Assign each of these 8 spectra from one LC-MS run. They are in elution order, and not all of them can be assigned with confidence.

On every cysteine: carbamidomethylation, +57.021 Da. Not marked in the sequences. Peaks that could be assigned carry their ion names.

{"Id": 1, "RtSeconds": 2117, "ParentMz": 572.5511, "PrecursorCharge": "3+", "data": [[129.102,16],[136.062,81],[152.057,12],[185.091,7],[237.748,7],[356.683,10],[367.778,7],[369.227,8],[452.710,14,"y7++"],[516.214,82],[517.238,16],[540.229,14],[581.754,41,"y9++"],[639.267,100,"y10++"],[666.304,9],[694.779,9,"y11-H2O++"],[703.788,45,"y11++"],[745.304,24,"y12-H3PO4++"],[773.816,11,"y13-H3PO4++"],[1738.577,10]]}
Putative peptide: AGT[+79.9663]EDEEEEEEGRR
Reliability: 0.99
Runners-up: none in contention
Mods: phosphorylation on T3
Precursor mass error: -0.3 ppm
Bonds covered: 4 of 13
Measured neutral mass: 1714.631 Da
Order not shown by the fragments: A1-T3, E8-R14

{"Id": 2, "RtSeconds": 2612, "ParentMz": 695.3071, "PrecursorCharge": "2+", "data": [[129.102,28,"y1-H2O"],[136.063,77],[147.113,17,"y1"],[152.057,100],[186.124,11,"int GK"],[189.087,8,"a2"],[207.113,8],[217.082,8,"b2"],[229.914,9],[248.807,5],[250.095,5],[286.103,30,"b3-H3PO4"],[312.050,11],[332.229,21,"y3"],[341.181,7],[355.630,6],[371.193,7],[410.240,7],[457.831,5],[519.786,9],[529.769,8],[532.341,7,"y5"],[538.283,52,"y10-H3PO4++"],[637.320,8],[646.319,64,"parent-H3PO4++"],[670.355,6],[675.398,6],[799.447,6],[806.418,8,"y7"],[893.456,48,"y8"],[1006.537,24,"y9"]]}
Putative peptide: SES[+79.9663]LSNCSIGKK
Reliability: 0.98
Runners-up: none in contention
Mods: phosphorylation on S3
Precursor mass error: -0.8 ppm
Bonds covered: 7 of 11
Measured neutral mass: 1388.600 Da
Order not shown by the fragments: S1-E2, N6-C7, S8-I9, G10-K11

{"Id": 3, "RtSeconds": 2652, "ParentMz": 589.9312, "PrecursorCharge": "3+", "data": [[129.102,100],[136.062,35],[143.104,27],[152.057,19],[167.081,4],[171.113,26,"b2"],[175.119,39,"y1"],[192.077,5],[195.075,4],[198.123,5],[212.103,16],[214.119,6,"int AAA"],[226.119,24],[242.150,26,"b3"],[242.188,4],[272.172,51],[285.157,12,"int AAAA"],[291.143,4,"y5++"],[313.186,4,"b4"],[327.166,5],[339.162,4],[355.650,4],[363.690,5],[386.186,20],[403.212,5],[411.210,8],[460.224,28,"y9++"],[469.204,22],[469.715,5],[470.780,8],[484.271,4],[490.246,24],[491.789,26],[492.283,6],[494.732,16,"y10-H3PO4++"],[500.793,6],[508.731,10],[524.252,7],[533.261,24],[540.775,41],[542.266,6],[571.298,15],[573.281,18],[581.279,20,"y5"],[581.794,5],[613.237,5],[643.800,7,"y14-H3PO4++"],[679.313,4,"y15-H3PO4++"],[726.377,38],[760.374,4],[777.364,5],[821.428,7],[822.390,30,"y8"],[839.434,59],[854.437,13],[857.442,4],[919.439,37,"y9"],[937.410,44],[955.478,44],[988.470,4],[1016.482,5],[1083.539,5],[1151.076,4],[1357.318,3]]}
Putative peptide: VAAAAGSGPS[+79.9663]PPGSPGHDR
Reliability: 0.90
Runners-up: VAAAAGS[+79.9663]GPSPPGSPGHDR (0.05)
Same sequence; the site is what is uncertain.
Mods: phosphorylation on S10
Precursor mass error: -1.1 ppm
Bonds covered: 7 of 18
Measured neutral mass: 1766.772 Da
Order not shown by the fragments: V1-A2, A5-S10, P12-S14, P15-D18

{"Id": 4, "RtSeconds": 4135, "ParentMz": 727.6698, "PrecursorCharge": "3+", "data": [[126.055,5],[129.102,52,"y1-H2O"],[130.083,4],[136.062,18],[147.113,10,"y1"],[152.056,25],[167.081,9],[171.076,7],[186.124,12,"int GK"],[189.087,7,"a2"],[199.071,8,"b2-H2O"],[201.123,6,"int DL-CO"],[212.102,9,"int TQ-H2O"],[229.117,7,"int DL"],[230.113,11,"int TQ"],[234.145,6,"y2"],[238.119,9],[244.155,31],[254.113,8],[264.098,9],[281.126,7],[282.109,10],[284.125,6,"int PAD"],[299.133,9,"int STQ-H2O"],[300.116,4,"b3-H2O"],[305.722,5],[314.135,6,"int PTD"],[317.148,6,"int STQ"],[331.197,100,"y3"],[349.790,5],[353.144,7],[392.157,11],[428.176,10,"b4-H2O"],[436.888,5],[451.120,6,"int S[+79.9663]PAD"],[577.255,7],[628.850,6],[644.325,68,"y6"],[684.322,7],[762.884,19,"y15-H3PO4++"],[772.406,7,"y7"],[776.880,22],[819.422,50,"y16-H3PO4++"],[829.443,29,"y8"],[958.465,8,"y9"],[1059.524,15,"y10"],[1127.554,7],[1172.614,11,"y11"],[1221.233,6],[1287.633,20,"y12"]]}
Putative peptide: ESTQLS[+79.9663]PADLTEGKPTDPSK
Reliability: 0.99
Runners-up: none in contention
Mods: phosphorylation on S6
Precursor mass error: -0.5 ppm
Bonds covered: 10 of 19
Measured neutral mass: 2179.988 Da
Order not shown by the fragments: E1-A8, P15-D17

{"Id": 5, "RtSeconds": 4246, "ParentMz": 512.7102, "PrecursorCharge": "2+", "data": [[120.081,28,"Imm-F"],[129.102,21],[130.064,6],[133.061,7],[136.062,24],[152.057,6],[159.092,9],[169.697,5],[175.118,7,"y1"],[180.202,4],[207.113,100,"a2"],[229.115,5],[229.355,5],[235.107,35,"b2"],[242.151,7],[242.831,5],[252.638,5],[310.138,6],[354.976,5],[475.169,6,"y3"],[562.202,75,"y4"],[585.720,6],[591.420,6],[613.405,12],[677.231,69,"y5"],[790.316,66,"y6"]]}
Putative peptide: SFLDSGY[+79.9663]R
Reliability: 0.99
Runners-up: none in contention
Mods: phosphorylation on Y7
Precursor mass error: -0.4 ppm
Bonds covered: 5 of 7
Measured neutral mass: 1023.406 Da
Order not shown by the fragments: S1-F2, G6-Y7

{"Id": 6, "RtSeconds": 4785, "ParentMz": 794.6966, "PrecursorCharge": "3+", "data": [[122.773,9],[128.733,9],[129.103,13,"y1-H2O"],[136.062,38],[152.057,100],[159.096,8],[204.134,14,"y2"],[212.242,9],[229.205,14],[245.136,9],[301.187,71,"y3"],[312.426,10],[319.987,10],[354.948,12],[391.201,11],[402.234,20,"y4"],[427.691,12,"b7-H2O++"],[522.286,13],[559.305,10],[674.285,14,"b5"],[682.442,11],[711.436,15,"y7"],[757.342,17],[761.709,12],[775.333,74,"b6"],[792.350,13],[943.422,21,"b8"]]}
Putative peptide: SRWDETPASQMGGST[+79.9663]PVLTPGK
Reliability: 0.60
Runners-up: SRWDETPASQMGGS[+79.9663]TPVLTPGK (0.25); SRWDETPAS[+79.9663]QMGGSTPVLTPGK (0.05)
Same sequence; the site is what is uncertain.
Measured neutral mass: 2381.068 Da

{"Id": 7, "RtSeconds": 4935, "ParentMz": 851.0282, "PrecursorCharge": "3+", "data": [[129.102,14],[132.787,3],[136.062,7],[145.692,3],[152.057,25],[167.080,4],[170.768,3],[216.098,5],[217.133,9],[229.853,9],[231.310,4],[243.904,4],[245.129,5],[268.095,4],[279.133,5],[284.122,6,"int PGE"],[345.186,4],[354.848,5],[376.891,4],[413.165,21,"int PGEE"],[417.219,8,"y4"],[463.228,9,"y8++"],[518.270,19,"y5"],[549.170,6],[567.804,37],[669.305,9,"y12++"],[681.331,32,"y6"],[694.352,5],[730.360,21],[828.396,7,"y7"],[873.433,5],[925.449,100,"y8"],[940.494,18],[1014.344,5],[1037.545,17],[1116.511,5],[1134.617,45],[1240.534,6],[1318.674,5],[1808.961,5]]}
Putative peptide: LKSVEDEMDS[+79.9663]PGEEPFYTGQGR
Reliability: 0.80
Runners-up: LKS[+79.9663]VEDEMDSPGEEPFYTGQGR (0.10)
Same sequence; the site is what is uncertain.
Measured neutral mass: 2550.063 Da

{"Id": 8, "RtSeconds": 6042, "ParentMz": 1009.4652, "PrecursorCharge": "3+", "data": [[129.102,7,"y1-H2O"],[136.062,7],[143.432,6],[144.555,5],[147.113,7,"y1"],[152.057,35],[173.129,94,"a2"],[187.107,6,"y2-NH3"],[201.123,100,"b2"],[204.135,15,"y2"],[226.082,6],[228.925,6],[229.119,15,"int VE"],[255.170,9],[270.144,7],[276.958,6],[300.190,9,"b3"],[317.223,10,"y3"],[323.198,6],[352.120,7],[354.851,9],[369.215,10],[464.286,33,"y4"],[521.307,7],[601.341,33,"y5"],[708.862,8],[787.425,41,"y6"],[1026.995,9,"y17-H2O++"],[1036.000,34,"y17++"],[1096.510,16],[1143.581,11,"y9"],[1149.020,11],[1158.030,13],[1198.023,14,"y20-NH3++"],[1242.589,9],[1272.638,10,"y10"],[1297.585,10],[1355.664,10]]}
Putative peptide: SLVESVSSS[+79.9663]PNKESNEEEQVWHFLGK
Reliability: 0.40
Runners-up: SLVES[+79.9663]VSSSPNKESNEEEQVWHFLGK (0.25); SLVESVS[+79.9663]SSPNKESNEEEQVWHFLGK (0.15); SLVESVSS[+79.9663]SPNKESNEEEQVWHFLGK (0.10)
Same sequence; the site is what is uncertain.
Measured neutral mass: 3025.374 Da

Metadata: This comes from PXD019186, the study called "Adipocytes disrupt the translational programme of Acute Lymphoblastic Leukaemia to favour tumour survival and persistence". Sampled organism(s): Homo sapiens. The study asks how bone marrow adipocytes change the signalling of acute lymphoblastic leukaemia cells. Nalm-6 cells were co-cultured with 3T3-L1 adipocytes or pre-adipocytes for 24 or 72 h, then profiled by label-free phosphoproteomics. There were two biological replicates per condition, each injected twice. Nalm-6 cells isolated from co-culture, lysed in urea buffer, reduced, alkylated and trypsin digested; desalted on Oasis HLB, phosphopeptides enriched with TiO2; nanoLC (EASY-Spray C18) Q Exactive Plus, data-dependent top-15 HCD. enzyme=trypsin.